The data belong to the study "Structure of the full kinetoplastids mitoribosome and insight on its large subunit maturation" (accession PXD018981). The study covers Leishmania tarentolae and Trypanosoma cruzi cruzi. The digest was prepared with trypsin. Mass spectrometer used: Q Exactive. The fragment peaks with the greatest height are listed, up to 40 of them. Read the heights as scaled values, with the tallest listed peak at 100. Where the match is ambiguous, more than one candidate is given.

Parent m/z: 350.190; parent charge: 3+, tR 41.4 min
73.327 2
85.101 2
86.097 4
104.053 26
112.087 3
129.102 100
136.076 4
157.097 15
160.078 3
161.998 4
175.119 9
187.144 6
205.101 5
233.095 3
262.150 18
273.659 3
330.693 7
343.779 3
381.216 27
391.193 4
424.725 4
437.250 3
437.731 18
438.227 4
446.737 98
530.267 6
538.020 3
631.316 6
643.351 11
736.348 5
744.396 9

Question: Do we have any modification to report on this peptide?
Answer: No, there is none to report.

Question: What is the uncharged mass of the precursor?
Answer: Neutral mass: 1047.548 Da; formula: (m/z − 1.00728) × 3.

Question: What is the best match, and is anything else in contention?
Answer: GVMTIRESR
Probability: 99%

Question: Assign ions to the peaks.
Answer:
175.119  y1
262.150  y2
391.193  y3
330.693  y5++
381.216  y6++
446.737  y7++
157.097  b2
530.267  y4-NH3
643.351  y5-NH3
744.396  y6-NH3
438.227  y7-NH3++
129.102  a2
205.101  internal MT-CO
233.095  internal MT
86.097  immonium L/I
104.053  immonium M
112.087  immonium R-NH3